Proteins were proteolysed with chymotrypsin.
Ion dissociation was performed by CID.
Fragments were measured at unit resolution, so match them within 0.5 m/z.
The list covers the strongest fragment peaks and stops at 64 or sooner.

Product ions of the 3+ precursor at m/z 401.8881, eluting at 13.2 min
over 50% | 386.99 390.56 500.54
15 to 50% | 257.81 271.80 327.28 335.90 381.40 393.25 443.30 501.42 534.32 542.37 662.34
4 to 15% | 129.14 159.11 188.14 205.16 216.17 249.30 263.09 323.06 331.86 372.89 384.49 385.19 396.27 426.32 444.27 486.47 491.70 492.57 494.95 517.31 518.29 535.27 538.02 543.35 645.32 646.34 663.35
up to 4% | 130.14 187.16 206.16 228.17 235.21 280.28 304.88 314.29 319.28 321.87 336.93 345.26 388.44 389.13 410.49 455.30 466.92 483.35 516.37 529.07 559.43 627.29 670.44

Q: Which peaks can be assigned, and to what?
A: 205.16 = y1 +W | 319.28 = y2 +N | 534.32 = y4 +KS | 662.34 = y5 +Q | 331.86 = y5²⁺ | 381.40 = y6²⁺ +V | 494.95 = y8²⁺ +LN | 216.17 = b2 +SK | 542.37 = b5 +LNV | 271.80 = b5²⁺ | 670.44 = b6 +Q | 335.90 = b6²⁺ | 500.54 = b9²⁺ +KSN | 187.16 = y1-H2O | 517.31 = y4-NH3 | 645.32 = y5-NH3 | 426.32 = b4-NH3 | 188.14 = a2 | 443.30 = b4 or b8²⁺ | 396.27 = p-H2O³⁺ | 159.11 = imm W | 518.29 = y4-NH3 isotope | 535.27 = y4 isotope | 543.35 = b5 isotope | 646.34 = y5-NH3 isotope | 663.35 = y5 isotope

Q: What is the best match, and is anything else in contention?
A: SKLNVQKSNW [near certain, 99%]

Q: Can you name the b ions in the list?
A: b2, b5, b6 and b9.

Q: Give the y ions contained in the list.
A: y1, y2, y4, y5, y6 and y8.